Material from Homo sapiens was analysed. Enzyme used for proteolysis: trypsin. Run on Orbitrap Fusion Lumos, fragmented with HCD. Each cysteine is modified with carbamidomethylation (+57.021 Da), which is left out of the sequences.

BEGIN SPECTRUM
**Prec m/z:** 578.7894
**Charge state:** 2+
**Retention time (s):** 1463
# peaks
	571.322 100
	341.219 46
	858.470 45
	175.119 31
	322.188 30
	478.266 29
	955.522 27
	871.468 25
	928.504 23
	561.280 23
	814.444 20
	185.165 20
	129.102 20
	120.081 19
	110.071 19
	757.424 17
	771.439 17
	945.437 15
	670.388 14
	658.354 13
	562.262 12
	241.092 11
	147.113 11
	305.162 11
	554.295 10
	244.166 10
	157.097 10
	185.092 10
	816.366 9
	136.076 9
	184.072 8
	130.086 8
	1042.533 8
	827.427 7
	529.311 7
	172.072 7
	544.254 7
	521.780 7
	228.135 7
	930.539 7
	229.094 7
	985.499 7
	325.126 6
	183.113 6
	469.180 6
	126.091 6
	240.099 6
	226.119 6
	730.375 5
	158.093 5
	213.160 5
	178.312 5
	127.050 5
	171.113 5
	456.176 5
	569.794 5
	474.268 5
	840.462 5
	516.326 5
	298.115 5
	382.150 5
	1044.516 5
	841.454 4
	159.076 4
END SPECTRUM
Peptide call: GGGGGFGYQKTK [strong, 90%]
Mods: none
Formula: C51H77N15O16
Intensity explained: 13%
Cleavages seen: 5 of 11
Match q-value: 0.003
Source protein: ATP-dependent RNA helicase DDX18 (DDX18, Q9NVP1)
Peaks accounted for:
871.47 → y7
129.10 → y1-H2O
120.08 → imm F
147.11 → y1
136.08 → imm Y
130.09 → y1-NH3
1042.53 → y10
172.07 → b3
229.09 → b4